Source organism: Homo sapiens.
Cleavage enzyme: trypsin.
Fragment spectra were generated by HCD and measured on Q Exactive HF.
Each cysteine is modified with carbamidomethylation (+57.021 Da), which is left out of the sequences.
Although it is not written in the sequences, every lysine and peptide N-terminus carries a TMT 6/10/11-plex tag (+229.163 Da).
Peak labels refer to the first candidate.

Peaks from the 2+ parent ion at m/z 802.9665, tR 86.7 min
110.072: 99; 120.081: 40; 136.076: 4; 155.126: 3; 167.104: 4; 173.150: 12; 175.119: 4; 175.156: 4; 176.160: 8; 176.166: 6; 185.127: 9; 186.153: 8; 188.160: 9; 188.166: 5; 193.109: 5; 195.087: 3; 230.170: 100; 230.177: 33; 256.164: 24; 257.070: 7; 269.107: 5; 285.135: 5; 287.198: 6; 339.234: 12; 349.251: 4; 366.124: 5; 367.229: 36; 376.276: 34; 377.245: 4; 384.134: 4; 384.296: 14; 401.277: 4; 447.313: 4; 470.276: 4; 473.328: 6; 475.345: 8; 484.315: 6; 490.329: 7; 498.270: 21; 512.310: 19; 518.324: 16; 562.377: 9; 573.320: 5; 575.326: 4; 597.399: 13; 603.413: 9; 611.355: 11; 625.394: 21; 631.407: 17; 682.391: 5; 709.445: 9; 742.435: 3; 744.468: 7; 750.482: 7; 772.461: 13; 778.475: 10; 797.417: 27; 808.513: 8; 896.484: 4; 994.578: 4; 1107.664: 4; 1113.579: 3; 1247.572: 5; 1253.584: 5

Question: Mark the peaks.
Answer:
- 376.276: y1
- 475.345: y2
- 562.377: y3
- 709.445: y4
- 808.513: y5
- 994.578: y7
- 1107.664: y8
- 367.229: b1
- 498.270: b2
- 611.355: b3
- 682.391: b4
- 797.417: b5
- 896.484: b6
- 339.234: a1
- 470.276: a2
- 185.127: int(LA)
- 110.072: immonium H
- 120.081: immonium F
- 230.170: cleaved tag

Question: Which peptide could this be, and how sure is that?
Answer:
1) HMLADVFSVK [0.99]

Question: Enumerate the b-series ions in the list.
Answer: b1, b2, b3, b4, b5 and b6.

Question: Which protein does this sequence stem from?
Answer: Translin-associated protein X (TSNAX, Q99598), residues 270 to 279.

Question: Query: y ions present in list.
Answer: y1, y2, y3, y4, y5, y7 and y8.